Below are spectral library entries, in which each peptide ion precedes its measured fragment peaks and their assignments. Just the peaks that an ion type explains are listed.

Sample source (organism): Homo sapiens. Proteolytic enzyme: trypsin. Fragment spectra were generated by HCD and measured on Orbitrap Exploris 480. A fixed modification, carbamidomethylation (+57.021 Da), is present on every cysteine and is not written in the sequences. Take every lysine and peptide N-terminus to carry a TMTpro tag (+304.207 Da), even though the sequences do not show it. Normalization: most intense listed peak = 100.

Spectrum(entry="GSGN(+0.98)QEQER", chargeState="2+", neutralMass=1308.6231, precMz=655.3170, mz=[112.087, 158.092, 175.119, 304.161, 415.193, 432.219, 449.267, 506.289, 621.315, 646.311, 671.309, 672.293, 689.320, 749.371, 786.338, 861.370, 878.414, 948.402], intensity=[9, 12, 50, 6, 4, 15, 5, 7, 37, 5, 10, 11, 100, 13, 5, 5, 16, 6], annotation=["imm(R-NH3)", "y1-NH3", "y1", "y2", "y3-NH3", "y3", "b2", "b3", "b4", "prec-H2O++", "y5-H2O", "y5-NH3", "y5", "b5", "y6-H2O", "y7", "b6", "y8"])
ID confidence: confident, 99%